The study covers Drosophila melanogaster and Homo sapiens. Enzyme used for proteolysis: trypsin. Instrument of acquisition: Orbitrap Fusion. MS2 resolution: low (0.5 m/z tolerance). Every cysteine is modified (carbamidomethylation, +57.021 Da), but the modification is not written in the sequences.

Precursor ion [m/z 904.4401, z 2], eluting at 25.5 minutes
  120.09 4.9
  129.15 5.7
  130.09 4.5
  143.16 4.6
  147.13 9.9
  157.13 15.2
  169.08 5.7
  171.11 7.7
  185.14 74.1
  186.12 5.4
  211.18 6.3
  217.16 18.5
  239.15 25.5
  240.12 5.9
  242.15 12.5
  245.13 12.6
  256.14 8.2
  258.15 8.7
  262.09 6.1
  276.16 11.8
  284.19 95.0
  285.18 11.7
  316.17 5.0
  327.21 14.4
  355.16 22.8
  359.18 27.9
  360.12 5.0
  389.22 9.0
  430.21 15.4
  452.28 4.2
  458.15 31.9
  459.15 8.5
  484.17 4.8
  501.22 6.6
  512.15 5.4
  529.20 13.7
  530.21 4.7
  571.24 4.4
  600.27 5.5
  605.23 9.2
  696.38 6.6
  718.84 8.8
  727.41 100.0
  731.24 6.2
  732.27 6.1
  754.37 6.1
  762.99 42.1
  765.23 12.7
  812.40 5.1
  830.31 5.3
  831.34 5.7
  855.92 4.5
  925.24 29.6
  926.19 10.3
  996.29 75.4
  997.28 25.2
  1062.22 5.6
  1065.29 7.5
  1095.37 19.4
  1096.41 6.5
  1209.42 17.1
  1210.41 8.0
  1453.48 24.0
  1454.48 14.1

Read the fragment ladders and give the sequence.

Neutral mass 1806.866 Da (precursor m/z 904.4401, 2+).

Here is the y series, read from the C-terminus and starting from water plus a proton (19.018):
y1 147.13: +128.11 = K/Q
y2 276.16: +129.03 = E
y3 389.22: +113.06 = L/I
y5 605.23: +216.01 = possibly D + T, or E + S
y6 765.23: +160.00 = C(+57.02)
y7 925.24: +160.01 = C(+57.02)
y8 996.29: +71.05 = A
y9 1095.37: +99.08 = V
y10 1209.42: +114.05 = N
y12 1453.48: +244.06 = possibly D + E, or F + P, or L/I + M, or M(+15.99) + P
Subtracting the last y ion from MH+: 354.39 = an open gap

From the N-terminus, the b series, with one proton (1.007) as its origin:
b2 185.14: +184.13 = possibly A + L/I, or P + S
b3 284.19: +99.05 = V
b4 355.16: +70.97 = A
b5 452.28: +97.12 = P
b ion 812.40: +360.12 = an open gap

Between the cleavages of b 452.28 and y 1209.42, by the precursor mass: 147.18 = F

What the steps support is [184.13 Da]VAPFNVACC[216.01 Da]LE(K/Q); they leave the rest open. L = Leu or Ile.

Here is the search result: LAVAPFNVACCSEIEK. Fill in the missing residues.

LA accounts for the 184.13 gap (calc. 184.121).
SE accounts for the 216.01 gap (calc. 216.075).
Its calculated mass is 1806.864 Da, and the precursor gives 1806.866.

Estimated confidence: 99%
Assignments:
727.41 y12++
284.19 b3
996.29 y8
185.14 b2
762.99 y13++
925.24 y7
997.28 y8 M+1
1453.48 y12
355.16 b4
1095.37 y9
1209.42 y10
157.13 a2
327.21 a4
1454.48 y12 M+1
765.23 y6
276.16 y2
926.19 y7 M+1
147.13 y1
605.23 y5
389.22 y3
256.14 a3
1210.41 y10 M+1
696.38 b7-NH3
501.22 y4-NH3
1096.41 y9 M+1
129.15 y1-H2O
812.40 b8
120.09 F immonium
571.24 a6
452.28 b5